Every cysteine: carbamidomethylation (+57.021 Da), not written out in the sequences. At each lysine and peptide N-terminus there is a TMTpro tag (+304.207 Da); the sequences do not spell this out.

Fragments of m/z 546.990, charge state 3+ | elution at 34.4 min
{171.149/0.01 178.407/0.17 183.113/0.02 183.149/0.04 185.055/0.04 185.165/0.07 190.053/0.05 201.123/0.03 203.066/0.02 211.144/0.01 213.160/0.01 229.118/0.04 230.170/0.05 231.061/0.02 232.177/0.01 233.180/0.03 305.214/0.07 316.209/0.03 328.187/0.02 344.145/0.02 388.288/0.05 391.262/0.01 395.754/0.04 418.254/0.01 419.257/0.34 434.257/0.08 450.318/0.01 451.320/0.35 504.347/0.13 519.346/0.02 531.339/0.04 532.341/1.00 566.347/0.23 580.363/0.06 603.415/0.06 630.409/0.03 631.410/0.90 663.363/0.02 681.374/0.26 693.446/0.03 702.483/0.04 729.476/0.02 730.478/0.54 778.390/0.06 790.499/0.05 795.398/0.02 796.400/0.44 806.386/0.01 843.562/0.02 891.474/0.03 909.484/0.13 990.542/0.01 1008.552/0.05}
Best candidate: NIVVIDDDK (secure)
Elemental formula: C60[13C]14H125N13[15N]4O23; Explained intensity: 84%; Bond coverage: 8 of 8; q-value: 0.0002; Organism: Homo sapiens
Explained peaks: 451.320 y1 +K, 566.347 y2 +D, 681.374 y3 +D, 796.400 y4 +D, 909.484 y5 +I, 1008.552 y6 +V, 419.257 b1 +N, 532.341 b2 +I, 631.410 b3 +V, 730.478 b4 +V, 843.562 b5 +I, 663.363 y3-H2O, 778.390 y4-H2O, 891.474 y5-H2O, 990.542 y6-H2O, 391.262 a1, 504.347 a2, 603.415 a3, 702.483 a4, 185.165 int IV-CO, 201.123 int ID-CO, 203.066 int DD-CO, 213.160 int IV, 229.118 int ID, 231.061 int DD, 328.187 int VID, 344.145 int IDD, 305.214 cleaved tag

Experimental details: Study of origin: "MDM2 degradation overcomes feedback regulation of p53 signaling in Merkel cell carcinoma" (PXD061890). Sample organism: Homo sapiens. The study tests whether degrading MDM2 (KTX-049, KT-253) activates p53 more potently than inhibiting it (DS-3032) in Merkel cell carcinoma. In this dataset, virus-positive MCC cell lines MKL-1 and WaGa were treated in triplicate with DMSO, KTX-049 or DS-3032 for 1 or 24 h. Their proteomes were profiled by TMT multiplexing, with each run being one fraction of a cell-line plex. Proteolysis: trypsin. Mass spectrometer: Orbitrap Fusion Lumos. Fragmentation method: HCD.